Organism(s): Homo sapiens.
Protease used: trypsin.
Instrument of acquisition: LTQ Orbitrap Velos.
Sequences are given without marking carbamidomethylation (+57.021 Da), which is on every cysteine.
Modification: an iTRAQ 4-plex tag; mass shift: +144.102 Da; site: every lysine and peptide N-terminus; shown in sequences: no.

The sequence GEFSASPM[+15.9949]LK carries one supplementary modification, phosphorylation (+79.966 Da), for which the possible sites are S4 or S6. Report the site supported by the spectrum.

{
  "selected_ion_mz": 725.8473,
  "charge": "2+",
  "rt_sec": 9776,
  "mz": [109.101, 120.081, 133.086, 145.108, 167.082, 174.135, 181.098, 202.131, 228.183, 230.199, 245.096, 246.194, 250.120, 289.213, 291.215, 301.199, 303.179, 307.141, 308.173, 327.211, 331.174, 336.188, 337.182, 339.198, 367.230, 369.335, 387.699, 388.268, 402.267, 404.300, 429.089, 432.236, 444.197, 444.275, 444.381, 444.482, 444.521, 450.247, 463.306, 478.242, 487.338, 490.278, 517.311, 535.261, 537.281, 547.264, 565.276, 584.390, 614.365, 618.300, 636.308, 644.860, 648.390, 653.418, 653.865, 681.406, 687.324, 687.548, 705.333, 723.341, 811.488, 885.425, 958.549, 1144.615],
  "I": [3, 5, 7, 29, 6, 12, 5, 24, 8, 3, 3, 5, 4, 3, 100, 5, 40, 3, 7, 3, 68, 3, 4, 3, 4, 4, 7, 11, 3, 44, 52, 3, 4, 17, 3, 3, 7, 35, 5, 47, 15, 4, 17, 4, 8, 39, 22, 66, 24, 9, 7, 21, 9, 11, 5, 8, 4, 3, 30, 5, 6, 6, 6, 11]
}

b4 at 565.276 and b5 at 636.308: consistent with S6, not with S4. The modification is on S6: GEFSAS[+79.9663]PM[+15.9949]LK.

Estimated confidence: 0.99
What each peak is:
immonium F	120.081
whole tag	145.108
a1	174.135
b1	202.131
internal PM[+15.9949]	245.096
y1	291.215
a2	303.179
b2	331.174
y2	404.300
a3	450.247
b3	478.242
y3-CH4SO	487.338
a4	537.281
b4-H2O	547.264
b4	565.276
y4-CH4SO	584.390
b5-H2O	618.300
b5	636.308
y4	648.390
b6-H3PO4	705.333